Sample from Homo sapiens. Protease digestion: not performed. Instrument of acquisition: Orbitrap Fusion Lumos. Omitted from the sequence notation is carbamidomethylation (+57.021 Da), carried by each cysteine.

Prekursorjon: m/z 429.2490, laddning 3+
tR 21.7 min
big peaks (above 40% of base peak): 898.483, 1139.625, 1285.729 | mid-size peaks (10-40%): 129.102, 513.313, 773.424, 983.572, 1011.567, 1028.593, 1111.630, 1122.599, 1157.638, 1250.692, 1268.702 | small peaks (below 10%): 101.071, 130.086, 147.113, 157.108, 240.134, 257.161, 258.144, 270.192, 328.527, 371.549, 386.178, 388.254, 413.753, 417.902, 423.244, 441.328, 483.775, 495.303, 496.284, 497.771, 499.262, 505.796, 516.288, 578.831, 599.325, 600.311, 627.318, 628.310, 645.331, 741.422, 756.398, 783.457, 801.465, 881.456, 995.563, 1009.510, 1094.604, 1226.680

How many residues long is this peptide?
It has 10 residues.

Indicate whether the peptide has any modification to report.
No, nothing to report.

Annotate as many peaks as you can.
101.071 (immonium Q), 129.102 (y1-H2O), 130.086 (y1-NH3), 147.113 (y1), 257.161 (b4++), 258.144 (y2-NH3), 270.192 (b2), 386.178 (internal DNR), 388.254 (y3), 423.244 (precursor-H2O+++), 495.303 (b4-H2O), 496.284 (b4-NH3), 497.771 (b8-NH3++), 499.262 (internal NRDL), 513.313 (b4), 756.398 (y6-NH3), 773.424 (y6), 783.457 (b6), 881.456 (b7-NH3), 898.483 (b7), 983.572 (a8), 1011.567 (b8), 1111.630 (y9-H2O), 1122.599 (b9-NH3), 1139.625 (b9), 1285.729 (precursor)

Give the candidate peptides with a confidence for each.
  RLKDNRDLQK, 99%

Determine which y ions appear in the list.
y1, y3 and y6.